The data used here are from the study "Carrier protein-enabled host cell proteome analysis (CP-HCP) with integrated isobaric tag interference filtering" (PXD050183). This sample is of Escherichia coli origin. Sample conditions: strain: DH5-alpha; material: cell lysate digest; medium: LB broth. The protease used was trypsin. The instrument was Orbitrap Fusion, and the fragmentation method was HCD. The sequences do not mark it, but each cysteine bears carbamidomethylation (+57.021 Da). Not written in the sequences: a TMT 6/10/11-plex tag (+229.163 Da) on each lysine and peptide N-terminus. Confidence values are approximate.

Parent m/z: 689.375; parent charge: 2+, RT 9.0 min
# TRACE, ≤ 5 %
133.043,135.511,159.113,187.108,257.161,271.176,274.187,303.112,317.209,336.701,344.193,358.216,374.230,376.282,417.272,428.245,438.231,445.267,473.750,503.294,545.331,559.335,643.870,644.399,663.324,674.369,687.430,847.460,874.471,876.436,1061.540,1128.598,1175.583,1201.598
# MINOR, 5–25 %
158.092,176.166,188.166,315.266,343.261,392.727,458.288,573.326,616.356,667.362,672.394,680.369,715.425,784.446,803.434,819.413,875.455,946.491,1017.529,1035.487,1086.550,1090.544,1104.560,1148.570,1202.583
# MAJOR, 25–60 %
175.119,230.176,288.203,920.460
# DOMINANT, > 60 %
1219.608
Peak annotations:
175.119 y1
274.187 y2
503.294 y5
663.324 y6
819.413 y8
920.460 y9
1035.487 y10
343.261 b1
458.288 b2
559.335 b3
616.356 b4
715.425 b5
875.455 b6
946.491 b7
1017.529 b8
1104.560 b9
158.092 y1-NH3
257.161 y2-NH3
344.193 y3-NH3
1086.550 b9-H2O
315.266 a1
687.430 a5
847.460 a6
680.369 prec-H2O^2+
303.112 CAA internal
133.043 imm C(cam)
Proposed peptide: IDTGVCAASVR (prob. 99%)
Elemental formula: C54[13C]4H101N16[15N]O19S
Theoretical neutral mass: 1376.7285 Da
Intensity explained: 39%
Bonds covered: 10 of 10
Protein: Thiol peroxidase (tpx, P0A864)
Species: Escherichia coli
Measured neutral mass: 1376.735 Da
Peptide ends: one end was not made by the enzyme